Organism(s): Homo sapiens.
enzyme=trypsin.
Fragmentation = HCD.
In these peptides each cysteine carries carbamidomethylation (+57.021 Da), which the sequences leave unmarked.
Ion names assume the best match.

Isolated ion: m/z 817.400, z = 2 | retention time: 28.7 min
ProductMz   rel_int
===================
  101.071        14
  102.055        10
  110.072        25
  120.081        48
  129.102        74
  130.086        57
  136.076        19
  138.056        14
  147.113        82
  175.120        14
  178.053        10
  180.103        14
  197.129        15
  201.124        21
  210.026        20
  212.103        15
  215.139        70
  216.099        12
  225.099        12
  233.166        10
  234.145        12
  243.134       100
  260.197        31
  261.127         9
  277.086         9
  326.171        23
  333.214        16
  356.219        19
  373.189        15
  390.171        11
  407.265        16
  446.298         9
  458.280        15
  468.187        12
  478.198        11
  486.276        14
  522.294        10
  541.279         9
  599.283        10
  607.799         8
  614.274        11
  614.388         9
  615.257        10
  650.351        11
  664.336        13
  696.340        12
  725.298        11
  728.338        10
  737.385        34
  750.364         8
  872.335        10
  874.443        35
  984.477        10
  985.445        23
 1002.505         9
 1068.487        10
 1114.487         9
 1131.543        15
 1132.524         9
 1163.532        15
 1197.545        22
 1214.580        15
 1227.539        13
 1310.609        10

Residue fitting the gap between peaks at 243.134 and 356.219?
The gap equals 113.085 and corresponds to leucine or isoleucine (L/I), which has a residue mass of 113.084.

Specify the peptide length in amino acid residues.
The peptide has 13 residues.

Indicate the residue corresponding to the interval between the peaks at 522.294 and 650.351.
Observed 128.057, residue mass 128.059, matched to glutamine (Q).

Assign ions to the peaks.
147.113 y1 +K; 260.197 y2 +I; 407.265 y3 +F; 522.294 y4 +D; 650.351 y5 +Q; 737.385 y6 +S; 874.443 y7 +H; 1002.505 y8 +Q; 1131.543 y9 +E; 696.340 y11++ +LM[+15.9949]; 243.134 b2 +LE; 356.219 b3 +L; 1227.539 b10; 614.274 b10++; 129.102 y1-H2O; 130.086 y1-NH3; 1214.580 y10-CH4SO; 664.336 y11-CH4SO++; 1163.532 b10-CH4SO; 1310.609 b11-CH4SO; 215.139 a2; 216.099 internal-SQ; 225.099 internal-HS; 261.127 internal-LM[+15.9949]; 277.086 internal-M[+15.9949]E; 390.171 internal-ELM[+15.9949]; 468.187 internal-HSQD; 478.198 internal-SQDF; 101.071 Imm-Q; 102.055 Imm-E; 110.072 Imm-H; 120.081 Imm-F

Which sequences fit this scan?
LELM[+15.9949]EQHSQDFIK
Match confidence: firm